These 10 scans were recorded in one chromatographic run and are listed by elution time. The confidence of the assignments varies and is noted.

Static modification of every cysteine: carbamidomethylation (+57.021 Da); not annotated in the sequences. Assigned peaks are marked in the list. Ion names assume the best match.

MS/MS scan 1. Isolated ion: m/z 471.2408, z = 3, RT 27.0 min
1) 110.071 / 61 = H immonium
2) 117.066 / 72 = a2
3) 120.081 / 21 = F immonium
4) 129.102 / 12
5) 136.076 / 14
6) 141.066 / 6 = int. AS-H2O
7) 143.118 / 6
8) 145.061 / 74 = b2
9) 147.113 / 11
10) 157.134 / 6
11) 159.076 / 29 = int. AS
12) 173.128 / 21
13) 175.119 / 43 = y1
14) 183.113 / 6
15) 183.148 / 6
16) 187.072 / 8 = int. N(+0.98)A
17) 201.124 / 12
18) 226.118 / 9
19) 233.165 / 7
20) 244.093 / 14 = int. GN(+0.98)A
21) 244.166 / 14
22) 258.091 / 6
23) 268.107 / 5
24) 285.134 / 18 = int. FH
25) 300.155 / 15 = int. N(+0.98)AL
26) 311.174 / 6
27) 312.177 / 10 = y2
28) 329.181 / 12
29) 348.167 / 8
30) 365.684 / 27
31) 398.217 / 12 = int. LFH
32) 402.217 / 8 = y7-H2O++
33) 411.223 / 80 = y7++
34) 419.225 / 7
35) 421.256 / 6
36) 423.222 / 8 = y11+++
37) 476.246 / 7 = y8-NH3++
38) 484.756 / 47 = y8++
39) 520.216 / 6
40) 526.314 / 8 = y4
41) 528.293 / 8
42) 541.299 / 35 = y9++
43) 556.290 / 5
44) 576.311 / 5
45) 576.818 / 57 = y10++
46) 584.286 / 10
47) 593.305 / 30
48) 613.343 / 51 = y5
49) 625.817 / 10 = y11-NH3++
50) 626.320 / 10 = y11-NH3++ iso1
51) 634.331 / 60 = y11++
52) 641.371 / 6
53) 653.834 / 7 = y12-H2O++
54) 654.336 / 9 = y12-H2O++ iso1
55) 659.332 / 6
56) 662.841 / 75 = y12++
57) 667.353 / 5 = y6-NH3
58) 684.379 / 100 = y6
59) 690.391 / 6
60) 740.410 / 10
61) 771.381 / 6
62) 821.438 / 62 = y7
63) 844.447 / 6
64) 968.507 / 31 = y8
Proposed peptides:
* SGN(+0.98)ALFHASTLHR (confidence 0.99)
PTMs: deamidation on N3
Taxon: Mus musculus
Residues whose order the peaks leave open: T10-L11

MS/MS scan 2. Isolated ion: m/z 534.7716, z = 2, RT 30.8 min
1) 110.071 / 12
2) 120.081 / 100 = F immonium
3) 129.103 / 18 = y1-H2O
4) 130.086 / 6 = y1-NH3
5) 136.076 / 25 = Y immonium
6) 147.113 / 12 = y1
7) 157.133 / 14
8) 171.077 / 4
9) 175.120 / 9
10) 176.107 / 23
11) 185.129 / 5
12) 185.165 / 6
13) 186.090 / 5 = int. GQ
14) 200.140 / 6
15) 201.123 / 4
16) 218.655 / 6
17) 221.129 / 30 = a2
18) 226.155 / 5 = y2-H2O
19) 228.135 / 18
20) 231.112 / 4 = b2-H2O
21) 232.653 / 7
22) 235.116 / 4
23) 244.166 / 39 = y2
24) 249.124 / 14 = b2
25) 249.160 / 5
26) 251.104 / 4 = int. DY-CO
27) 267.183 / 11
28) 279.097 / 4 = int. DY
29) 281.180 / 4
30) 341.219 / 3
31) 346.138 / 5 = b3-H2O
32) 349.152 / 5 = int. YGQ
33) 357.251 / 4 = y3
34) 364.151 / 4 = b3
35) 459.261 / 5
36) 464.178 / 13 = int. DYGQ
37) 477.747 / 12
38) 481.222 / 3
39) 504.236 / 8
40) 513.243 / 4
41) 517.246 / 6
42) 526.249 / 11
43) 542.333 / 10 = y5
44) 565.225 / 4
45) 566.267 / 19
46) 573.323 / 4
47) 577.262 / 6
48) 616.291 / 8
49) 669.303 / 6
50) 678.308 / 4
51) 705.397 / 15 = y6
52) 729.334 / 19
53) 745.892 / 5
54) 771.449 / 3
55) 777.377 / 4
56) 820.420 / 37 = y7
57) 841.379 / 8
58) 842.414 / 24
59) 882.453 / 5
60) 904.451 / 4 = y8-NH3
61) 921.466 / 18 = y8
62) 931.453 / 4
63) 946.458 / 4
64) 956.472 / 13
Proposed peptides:
* FTDYGQIPK (confidence 0.99)
PTMs: none
Taxon: Mus musculus
Residues whose order the peaks leave open: G5-Q6

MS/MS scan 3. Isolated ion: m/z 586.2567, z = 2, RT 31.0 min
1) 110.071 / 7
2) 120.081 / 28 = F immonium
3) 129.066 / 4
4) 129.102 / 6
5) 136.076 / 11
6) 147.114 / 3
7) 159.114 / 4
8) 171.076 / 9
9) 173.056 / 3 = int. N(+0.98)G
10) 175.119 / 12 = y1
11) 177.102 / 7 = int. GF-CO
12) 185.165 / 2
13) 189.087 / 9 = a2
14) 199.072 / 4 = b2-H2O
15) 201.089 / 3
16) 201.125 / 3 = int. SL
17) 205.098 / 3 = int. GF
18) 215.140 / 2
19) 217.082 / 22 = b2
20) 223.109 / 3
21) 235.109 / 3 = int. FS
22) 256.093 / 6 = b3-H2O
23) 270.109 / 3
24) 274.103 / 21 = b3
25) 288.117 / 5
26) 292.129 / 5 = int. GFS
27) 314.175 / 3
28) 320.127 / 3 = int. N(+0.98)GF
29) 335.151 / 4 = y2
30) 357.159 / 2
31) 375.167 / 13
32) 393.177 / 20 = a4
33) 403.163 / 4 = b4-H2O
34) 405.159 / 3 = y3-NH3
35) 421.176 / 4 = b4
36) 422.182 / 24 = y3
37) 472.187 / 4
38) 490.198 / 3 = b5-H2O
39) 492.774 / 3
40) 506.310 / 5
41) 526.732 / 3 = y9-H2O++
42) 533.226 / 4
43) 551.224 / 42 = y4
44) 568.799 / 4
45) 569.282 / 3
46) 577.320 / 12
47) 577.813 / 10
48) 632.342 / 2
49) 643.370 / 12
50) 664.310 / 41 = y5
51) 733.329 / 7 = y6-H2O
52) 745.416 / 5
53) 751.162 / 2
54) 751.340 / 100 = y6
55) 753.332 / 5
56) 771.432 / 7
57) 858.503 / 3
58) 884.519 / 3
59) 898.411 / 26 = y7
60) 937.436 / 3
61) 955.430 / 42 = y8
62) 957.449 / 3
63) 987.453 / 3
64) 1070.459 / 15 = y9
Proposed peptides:
* TN(+0.98)GFSLESCR (confidence 0.99)
PTMs: deamidation on N2
Taxon: Mus musculus
Residues whose order the peaks leave open: none

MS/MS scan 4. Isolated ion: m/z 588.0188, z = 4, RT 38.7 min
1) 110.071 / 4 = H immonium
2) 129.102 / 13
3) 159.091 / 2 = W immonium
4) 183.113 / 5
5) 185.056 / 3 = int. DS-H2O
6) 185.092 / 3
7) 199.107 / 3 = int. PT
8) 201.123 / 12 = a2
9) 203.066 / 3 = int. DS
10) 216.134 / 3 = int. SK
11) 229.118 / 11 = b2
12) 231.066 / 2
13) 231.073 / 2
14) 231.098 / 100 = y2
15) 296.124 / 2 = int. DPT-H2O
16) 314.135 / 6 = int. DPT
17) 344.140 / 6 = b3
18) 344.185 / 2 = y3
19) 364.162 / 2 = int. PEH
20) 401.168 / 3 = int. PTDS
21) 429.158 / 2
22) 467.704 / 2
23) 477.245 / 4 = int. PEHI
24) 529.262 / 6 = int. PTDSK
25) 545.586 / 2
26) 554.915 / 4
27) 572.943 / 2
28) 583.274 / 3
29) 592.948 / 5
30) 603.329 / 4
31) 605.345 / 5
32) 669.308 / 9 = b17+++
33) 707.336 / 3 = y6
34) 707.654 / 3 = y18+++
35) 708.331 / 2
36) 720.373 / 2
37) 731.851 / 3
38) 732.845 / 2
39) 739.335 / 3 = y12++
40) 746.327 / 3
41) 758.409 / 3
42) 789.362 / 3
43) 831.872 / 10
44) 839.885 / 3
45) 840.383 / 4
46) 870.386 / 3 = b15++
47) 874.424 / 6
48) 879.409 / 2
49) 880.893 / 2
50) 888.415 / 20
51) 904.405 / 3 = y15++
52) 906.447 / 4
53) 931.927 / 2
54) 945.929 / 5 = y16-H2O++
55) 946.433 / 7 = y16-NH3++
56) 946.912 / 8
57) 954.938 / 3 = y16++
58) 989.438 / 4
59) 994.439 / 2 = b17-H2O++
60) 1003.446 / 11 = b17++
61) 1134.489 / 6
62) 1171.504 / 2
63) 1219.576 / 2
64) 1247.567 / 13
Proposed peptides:
* IDDPTDSKPEDWDKPEHIPD (confidence 0.85)
PTMs: none
Taxon: Mus musculus
Residues whose order the peaks leave open: I1-D2, D6-K8, P9-K14, E16-H17, P19-D20

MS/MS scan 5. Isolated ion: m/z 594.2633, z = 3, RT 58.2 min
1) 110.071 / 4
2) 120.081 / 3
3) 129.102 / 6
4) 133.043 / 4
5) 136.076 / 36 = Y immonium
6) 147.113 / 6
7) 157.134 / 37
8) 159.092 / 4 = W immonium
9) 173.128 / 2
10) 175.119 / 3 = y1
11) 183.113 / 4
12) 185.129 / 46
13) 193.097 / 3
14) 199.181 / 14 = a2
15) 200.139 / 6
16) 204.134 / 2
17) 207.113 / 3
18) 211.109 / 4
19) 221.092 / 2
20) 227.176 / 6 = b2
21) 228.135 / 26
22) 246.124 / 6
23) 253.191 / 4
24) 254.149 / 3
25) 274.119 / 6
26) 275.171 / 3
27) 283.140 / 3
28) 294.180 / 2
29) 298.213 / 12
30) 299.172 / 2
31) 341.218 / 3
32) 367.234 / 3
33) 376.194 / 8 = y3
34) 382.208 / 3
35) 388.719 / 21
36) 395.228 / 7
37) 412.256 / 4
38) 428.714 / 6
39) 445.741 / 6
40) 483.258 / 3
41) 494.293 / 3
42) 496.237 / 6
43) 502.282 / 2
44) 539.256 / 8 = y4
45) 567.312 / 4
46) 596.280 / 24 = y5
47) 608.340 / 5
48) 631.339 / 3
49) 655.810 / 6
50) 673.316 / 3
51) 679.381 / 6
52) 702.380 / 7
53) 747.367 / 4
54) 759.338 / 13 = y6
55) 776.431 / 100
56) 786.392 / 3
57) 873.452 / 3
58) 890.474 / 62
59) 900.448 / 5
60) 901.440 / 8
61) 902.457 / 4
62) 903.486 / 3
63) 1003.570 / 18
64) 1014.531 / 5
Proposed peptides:
* LISWYDN(+0.98)EYGYSNR (confidence 0.60)

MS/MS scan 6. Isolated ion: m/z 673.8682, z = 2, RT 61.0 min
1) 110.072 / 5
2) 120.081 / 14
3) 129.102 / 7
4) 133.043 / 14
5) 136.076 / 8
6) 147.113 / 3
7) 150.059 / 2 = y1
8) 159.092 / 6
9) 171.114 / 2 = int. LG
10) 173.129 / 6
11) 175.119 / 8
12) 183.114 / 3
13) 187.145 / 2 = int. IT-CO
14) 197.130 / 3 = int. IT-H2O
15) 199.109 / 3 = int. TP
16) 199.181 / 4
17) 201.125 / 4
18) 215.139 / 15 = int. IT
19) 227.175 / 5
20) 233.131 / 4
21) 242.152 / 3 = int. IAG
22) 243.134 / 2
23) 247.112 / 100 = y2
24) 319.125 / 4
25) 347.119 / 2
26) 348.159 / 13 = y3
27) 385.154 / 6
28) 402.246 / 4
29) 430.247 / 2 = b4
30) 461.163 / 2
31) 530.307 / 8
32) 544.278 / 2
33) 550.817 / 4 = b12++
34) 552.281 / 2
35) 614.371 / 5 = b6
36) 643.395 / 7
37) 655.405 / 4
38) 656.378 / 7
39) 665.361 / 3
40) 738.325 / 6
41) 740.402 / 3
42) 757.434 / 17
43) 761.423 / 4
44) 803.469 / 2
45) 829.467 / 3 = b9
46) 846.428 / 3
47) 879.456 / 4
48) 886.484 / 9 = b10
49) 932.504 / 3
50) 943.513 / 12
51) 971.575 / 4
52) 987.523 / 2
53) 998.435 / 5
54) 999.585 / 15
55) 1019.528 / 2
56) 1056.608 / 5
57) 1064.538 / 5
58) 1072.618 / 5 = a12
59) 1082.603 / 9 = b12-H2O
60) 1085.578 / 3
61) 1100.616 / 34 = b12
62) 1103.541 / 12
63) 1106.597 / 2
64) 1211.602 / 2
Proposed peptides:
* KLGMIAGGTGITPM (confidence 0.90)
PTMs: none
Taxon: Mus musculus
Residues whose order the peaks leave open: K1-M4, I5-A6, G7-T9

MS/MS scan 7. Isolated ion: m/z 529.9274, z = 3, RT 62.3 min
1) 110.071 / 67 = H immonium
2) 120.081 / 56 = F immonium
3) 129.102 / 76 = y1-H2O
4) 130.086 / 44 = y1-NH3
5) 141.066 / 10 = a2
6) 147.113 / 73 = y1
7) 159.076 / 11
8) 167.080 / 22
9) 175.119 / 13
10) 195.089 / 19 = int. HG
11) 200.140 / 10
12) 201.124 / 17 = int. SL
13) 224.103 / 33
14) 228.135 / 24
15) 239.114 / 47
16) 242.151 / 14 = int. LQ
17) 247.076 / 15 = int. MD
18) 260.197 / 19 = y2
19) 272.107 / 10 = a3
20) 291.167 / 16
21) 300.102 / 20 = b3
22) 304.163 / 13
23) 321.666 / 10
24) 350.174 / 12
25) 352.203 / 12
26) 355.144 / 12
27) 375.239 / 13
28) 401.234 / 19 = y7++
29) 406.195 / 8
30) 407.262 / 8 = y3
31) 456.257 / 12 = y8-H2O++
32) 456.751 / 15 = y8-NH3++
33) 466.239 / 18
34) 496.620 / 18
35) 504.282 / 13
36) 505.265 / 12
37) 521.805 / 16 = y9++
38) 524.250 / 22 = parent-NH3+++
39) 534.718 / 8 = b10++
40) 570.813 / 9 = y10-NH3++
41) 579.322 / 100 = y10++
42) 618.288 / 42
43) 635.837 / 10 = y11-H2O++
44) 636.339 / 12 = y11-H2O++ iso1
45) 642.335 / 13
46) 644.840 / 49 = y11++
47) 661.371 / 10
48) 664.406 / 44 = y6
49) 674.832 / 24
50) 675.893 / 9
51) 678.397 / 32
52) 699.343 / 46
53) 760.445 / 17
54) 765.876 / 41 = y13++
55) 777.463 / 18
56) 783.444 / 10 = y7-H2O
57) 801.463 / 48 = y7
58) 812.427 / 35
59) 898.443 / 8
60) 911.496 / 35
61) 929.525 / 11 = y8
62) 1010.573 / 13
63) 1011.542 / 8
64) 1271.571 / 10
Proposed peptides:
* GE(-18.01)MMDLQHGSLFLK (confidence 0.85)
PTMs: dehydration on E2
Taxon: Mus musculus
Residues whose order the peaks leave open: E2-M3, G9-S10

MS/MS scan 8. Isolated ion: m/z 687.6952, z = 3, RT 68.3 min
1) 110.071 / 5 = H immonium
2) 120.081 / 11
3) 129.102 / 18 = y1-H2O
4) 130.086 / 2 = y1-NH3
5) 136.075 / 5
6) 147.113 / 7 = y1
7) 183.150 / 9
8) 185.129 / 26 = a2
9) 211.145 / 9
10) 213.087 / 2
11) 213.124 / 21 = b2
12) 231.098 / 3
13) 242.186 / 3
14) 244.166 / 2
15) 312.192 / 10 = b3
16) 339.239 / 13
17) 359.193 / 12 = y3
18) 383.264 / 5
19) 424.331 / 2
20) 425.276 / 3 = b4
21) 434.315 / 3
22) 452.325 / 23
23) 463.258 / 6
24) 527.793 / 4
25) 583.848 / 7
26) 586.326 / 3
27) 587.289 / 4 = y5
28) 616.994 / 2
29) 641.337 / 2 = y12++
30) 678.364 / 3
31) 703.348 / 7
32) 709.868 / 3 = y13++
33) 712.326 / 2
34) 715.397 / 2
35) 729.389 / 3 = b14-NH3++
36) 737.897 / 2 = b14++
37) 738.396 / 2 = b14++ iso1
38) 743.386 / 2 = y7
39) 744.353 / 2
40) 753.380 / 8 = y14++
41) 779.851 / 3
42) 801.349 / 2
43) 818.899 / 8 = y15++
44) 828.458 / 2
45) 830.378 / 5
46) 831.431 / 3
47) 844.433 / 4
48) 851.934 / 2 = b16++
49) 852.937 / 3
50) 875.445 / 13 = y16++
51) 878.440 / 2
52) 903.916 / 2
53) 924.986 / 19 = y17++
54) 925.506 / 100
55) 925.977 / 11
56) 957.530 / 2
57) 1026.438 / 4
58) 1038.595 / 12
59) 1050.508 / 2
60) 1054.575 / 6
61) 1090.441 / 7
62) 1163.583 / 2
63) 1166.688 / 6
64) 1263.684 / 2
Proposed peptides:
* (+26.02)-SVVLMSHLGRPDGVPMPDK (confidence 0.75)

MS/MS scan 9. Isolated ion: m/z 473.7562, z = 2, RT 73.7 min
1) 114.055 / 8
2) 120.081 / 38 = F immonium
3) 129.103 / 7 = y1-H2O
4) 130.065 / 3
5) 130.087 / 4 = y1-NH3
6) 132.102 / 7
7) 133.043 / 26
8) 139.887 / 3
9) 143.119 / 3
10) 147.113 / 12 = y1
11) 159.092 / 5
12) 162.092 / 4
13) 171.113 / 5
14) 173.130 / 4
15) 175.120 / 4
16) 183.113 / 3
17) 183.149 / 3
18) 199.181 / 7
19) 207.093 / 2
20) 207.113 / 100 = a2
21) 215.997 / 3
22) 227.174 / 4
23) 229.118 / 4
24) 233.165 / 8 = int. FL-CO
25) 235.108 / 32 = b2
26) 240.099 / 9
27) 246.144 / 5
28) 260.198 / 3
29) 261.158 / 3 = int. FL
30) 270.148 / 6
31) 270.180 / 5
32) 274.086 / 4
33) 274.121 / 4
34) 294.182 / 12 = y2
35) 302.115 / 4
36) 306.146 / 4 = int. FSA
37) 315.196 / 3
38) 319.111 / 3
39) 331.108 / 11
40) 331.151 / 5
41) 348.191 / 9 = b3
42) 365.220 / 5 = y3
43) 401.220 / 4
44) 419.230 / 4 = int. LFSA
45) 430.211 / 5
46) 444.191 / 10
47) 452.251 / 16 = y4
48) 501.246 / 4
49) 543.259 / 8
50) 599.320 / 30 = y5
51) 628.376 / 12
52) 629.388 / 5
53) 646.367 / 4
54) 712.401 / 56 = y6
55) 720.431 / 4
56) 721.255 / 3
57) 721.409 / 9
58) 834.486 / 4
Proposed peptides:
* SFLFSAFK (confidence 0.99)
PTMs: none
Taxon: Mus musculus
Residues whose order the peaks leave open: S1-F2

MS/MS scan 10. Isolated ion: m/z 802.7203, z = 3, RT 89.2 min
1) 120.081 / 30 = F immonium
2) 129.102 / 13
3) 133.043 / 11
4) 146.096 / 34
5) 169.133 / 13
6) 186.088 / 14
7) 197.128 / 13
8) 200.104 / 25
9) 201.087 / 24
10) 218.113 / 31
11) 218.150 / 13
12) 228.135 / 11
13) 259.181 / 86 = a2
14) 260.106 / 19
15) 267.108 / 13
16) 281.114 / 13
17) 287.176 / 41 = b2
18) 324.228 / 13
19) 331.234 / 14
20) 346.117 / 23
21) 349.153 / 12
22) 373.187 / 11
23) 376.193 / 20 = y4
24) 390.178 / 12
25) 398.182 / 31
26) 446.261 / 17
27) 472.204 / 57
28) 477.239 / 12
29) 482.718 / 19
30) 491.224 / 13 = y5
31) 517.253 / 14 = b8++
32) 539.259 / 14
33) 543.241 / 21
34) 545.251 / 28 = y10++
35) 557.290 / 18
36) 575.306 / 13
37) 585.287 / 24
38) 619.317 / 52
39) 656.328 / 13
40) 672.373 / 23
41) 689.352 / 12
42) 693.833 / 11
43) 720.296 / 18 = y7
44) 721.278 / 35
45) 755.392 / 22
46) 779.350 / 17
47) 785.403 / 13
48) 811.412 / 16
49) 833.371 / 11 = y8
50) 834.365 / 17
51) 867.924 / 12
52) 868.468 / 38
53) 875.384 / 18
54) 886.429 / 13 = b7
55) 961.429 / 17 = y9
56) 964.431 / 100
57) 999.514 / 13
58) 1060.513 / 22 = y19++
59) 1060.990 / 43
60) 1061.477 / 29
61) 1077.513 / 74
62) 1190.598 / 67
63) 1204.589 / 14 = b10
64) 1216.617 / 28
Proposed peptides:
* (+26.02)-IFFSDIHFGNIQQINDDGSGR (confidence 0.90)
PTMs: an acetaldehyde adduct on the N-terminus
Taxon: Mus musculus
Residues whose order the peaks leave open: I1-F2, F3-H7, G9-N10, N15-D16, G18-R21

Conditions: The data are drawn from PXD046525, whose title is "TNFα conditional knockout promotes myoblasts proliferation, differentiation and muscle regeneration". The biological material was derived from Mus musculus. The study asks how loss of TNFα in muscle affects myoblast differentiation and which proteins in the TNFα pathway change. Primary myoblasts from floxed control and TNFα conditional knockout mice were differentiated for 2 days, and their nuclear and cytoplasmic proteins were profiled separately. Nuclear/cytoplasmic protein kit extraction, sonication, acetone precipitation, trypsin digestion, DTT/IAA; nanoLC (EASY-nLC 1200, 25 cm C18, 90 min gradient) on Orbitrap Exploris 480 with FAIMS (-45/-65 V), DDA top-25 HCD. Recorded for this sample: material: primary myoblasts; genotype: floxed control (Tnf flox); time: 2 days differentiation; extract: cytoplasmic protein fraction. The proteins had been digested by trypsin. Acquired on Orbitrap Exploris 480 with HCD.